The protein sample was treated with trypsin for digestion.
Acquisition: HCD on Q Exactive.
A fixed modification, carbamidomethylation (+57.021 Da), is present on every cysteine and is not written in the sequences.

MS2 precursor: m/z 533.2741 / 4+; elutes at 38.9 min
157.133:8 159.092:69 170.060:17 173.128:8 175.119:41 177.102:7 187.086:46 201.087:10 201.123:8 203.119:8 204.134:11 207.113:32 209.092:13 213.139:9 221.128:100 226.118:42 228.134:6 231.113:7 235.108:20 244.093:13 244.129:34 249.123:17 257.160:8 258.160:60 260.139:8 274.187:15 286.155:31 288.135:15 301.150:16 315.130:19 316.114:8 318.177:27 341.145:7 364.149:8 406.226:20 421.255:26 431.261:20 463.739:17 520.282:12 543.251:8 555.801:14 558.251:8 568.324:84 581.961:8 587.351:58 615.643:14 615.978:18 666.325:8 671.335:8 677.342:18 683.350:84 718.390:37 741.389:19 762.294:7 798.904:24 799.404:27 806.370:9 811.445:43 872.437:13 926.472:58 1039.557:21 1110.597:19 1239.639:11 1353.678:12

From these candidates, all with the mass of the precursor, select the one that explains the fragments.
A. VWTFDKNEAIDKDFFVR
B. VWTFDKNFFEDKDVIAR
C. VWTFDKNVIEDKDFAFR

Result: A, VWTFDKNEAIDKDFFVR. Count of matched b and y ions: 22 for A, 11 for B and 10 for C.

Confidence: 0.99
Fragment matches: int(TF-CO) (221.13) | y_4 (568.32) | y_5 (683.35) | imm W (159.09) | a_2 (258.16) | y_7 (926.47) | y_6 (811.45) | y_1 (175.12) | int(DK) (244.13) | b_2 (286.16) | y_13++ M+1 (799.40) | y_3 (421.26) | y_13++ (798.90) | y_8 (1039.56) | y_6++ (406.23) | int(NEA) (315.13) | y_12++ (741.39) | y_9 (1110.60) | y_15+++ M+1 (615.98) | y_11++ (677.34) | y_7++ (463.74) | int(TF) (249.12) | int(WT) (288.14) | y_2 (274.19) | y_9++ (555.80) | y_15+++ (615.64) | int(NE) (244.09) | y_14++ (872.44) | y_8++ (520.28) | y_11 (1353.68) | y_10 (1239.64) | int(EA) (201.09) | y_5-NH3 (666.33) | int(WT-CO) (260.14) | y_2-NH3 (257.16) | y_14+++ (581.96) | int(TF-H2O) (231.11)
Looks chimeric with: AYEDAETVMGVINGK (3+), giving y_2 (204.13) | b_2 (235.11) | y_3 (318.18) | b_3 (364.15) | y_4 (431.26) | y_6 (587.35) | y_7 (718.39)